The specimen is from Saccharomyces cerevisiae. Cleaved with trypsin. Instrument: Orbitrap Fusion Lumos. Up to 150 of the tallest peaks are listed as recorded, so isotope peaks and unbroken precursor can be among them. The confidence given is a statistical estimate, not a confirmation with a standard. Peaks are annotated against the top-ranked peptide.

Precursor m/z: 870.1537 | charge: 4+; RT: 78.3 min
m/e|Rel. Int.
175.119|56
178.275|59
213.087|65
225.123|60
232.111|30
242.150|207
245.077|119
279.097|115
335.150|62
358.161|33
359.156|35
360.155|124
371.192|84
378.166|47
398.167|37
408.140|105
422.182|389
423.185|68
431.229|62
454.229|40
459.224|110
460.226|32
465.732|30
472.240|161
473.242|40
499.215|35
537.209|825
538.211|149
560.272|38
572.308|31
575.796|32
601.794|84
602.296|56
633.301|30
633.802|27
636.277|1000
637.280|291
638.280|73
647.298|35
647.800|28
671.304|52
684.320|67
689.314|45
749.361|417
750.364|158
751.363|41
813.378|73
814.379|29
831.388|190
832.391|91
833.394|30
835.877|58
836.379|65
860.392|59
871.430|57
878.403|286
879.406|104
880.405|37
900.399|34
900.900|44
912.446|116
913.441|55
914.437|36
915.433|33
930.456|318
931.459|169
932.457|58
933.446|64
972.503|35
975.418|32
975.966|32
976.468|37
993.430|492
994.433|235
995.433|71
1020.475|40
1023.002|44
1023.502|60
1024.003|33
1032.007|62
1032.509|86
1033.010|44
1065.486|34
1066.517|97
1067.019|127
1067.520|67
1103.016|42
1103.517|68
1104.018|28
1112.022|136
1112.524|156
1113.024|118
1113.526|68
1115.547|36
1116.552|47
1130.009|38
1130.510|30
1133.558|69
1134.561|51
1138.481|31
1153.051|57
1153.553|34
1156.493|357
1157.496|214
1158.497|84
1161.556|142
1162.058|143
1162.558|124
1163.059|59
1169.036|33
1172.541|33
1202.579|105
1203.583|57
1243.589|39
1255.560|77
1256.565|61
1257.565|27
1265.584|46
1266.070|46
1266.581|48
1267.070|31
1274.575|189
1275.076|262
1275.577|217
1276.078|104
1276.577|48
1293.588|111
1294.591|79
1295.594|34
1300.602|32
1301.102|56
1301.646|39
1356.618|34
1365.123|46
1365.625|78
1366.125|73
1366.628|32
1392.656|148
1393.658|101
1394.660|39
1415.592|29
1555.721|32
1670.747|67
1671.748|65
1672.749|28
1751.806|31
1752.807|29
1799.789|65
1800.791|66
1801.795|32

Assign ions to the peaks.
y1 175.119 | internal PD 213.087 | b2-NH3 225.123 | b2 242.150 | internal DE 245.077 | internal YD 279.097 | y2 335.150 | internal DEL 358.161 | internal QET 359.156 | internal PDF 360.155 | b3 371.192 | internal VYD 378.166 | internal PDGQ 398.167 | internal YDE 408.140 | y3 422.182 | y3 13C 423.185 | b4-H2O 454.229 | internal PDFV 459.224 | internal PDFV 13C 460.226 | b4 472.240 | b4 13C 473.242 | internal PDGQT 499.215 | y4 537.209 | y4 13C 538.211 | y5 636.277 | y5 13C 637.280 | y5 13C2 638.280 | internal PDFVPD 671.304 | b6 684.320 | y6 749.361 | y6 13C 750.364 | y6 13C2 751.363 | b7-H2O 813.378 | b7-H2O 13C 814.379 | b7 831.388 | b7 13C 832.391 | b7 13C2 833.394 | y7-H2O 860.392 | y7 878.403 | y7 13C 879.406 | y7 13C2 880.405 | b8-H2O 912.446 | b8-H2O 13C 913.441 | b8-H2O 13C2 914.437 | b8-H2O 13C3 915.433 | b8 930.456 | b8 13C 931.459 | b8 13C2 932.457 | y8-H2O 975.418 | y8 993.430 | y8 13C 994.433 | y8 13C2 995.433 | b19-H2O^2 1023.002 | b19-H2O^2 13C 1023.502 | b19-H2O^2 13C2 1024.003 | b19^2 1032.007 | b19^2 13C 1032.509 | b19^2 13C2 1033.010 | b20-H2O^2 1103.016 | b20-NH3^2 1103.517 | b20-NH3^2 13C 1104.018 | b20^2 1112.022 | b20^2 13C 1112.524 | b20^2 13C2 1113.024 | b20^2 13C3 1113.526 | y9-H2O 1138.481 | b21-NH3^2 1153.051 | b21-NH3^2 13C 1153.553 | y9 1156.493 | y9 13C 1157.496 | y9 13C2 1158.497 | b21^2 1161.556 | b21^2 13C 1162.058 | b21^2 13C2 1162.558 | b21^2 13C3 1163.059 | y10 1255.560 | y10 13C 1256.565 | y10 13C2 1257.565 | y22-NH3^2 1266.070 | y22-NH3^2 13C 1266.581 | y22^2 1274.575 | y22^2 13C 1275.076 | y22^2 13C2 1275.577 | y22^2 13C3 1276.078 | b23^2 1300.602 | b23^2 13C 1301.102 | b24-NH3^2 1356.618 | b24^2 1365.123 | b24^2 13C 1365.625 | b24^2 13C2 1366.125 | b24^2 13C3 1366.628 | y11 1415.592

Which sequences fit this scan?
LQETPDFVPDGQTPHSISLC(+57.02)VYDELVDSC(+57.02)R, probability 0.99

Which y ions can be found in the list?
y1, y2, y3, y4, y5, y6, y7, y8, y9, y10, y11 and y22.

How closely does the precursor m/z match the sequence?
The calculated m/z comes out at 870.1539, for an error of -0.2 ppm.

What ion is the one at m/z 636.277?
Assignment for m/z 636.277: y5, i.e. the last 5 residues (VDSCR), charge 1+.

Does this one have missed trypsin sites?
No missed sites.